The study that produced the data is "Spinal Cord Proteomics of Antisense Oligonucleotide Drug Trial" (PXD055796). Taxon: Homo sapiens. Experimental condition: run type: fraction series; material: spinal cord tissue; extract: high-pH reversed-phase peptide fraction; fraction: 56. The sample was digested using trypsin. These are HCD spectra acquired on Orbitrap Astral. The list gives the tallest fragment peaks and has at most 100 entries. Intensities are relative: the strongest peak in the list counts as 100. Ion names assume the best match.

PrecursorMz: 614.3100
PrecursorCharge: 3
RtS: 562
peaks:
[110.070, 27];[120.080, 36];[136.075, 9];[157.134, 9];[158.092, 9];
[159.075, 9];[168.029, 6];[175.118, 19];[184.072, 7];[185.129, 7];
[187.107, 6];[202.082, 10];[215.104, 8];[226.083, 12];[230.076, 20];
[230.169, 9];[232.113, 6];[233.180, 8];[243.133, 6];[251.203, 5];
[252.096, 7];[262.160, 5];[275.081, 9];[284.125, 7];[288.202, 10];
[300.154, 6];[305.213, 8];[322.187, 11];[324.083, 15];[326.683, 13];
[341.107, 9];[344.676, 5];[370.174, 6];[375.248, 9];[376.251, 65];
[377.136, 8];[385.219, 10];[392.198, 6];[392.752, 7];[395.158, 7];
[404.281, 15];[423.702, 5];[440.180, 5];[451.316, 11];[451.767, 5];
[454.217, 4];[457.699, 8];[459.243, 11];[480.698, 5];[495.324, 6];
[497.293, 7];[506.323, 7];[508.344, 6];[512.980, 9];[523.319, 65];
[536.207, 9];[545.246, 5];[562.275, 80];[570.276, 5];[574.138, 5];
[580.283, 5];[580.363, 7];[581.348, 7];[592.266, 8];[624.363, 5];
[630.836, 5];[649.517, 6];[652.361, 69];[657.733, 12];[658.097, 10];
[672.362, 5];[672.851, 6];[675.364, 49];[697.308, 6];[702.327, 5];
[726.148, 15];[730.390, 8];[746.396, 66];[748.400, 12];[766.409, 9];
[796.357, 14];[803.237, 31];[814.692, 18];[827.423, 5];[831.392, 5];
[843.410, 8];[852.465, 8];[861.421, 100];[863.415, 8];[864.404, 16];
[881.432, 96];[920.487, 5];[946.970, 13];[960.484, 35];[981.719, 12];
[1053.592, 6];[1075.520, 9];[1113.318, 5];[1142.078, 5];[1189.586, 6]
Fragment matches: y1 (175.118); y2 (288.202); y4 (562.275); y5 (675.364); y6 (746.396); y7 (861.421); y8 (960.484); y9 (1075.520); b1 (376.251); b2 (523.319); b3 (652.361); b4 (766.409); b5 (881.432); y1-NH3 (158.092); y3-NH3 (385.219); y4-NH3 (545.246); y7-H2O (843.410); b4-H2O (748.400); b5-H2O (863.415); b5-NH3 (864.404); a2 (495.324); a3 (624.363); int(AL-CO) (157.134); int(AL) (185.129); int(DV-CO) (187.107); int(ND-CO) (202.082); int(DV) (215.104); int(ND) (230.076); int(C(cam)N) (275.081); int(DAL) (300.154); Imm-F (120.080); intact tag (305.213)
Putative IDs:
#1 (tmtpro)-AFENDVDALC(cam)NLR	99%
Molecular formula: C72[13C]7H126N20[15N]2O26S | Calculated monoisotopic mass: 1839.9110 Da | Intensity explained: 60% | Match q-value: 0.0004 | Taxon: Homo sapiens | Measured neutral mass: 1839.908 Da | Order taken from the database: C10-N11